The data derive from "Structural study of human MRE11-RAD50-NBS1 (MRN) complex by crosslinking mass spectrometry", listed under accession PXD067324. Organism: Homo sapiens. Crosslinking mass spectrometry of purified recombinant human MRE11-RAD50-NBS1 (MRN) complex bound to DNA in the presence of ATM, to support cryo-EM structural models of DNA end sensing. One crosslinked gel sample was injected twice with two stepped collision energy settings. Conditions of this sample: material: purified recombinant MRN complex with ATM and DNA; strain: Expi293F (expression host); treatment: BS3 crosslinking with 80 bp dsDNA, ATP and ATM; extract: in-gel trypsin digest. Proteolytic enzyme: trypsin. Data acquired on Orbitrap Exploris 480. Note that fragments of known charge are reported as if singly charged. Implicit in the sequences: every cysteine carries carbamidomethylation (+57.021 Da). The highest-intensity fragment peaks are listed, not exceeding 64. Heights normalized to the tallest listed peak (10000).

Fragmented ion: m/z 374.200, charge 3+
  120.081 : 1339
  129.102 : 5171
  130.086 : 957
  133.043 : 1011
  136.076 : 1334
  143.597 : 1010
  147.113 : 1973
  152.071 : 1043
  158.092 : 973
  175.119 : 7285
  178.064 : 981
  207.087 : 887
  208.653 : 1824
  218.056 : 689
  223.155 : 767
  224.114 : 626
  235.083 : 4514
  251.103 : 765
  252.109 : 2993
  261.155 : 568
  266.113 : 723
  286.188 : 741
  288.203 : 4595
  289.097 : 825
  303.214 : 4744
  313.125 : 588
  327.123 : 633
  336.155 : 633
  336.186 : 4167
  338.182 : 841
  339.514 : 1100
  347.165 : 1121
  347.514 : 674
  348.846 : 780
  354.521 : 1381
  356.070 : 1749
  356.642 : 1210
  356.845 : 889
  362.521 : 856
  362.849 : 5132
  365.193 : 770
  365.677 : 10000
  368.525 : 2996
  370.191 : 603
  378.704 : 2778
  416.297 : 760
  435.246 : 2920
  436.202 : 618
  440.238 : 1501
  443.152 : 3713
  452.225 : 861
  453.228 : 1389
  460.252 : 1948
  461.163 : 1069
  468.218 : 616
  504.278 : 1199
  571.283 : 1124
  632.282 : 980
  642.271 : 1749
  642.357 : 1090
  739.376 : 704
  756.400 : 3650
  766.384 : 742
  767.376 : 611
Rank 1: NHINN[Ammonia-loss]ELKR, probability 45%; alternatively NHIN[Ammonia-loss]NELKR, probability 30%; alternatively none of these, probability 25%
Measured neutral mass: 1119.578 Da
Explained peaks, taking the likeliest candidate:
mz,ion
143.60,y2-NH3^2+
158.09,y1-NH3
175.12,y1
208.65,y3^2+
224.11,a2
235.08,b2-NH3
252.11,b2
286.19,y2-NH3
303.21,y2
336.19,y8^3+
365.19,b3
368.53,p-NH3^3+
370.19,y6-NH3^2+
378.70,y6^2+
416.30,y3
435.25,y7^2+
642.36,y5
739.38,y6-NH3
756.40,y6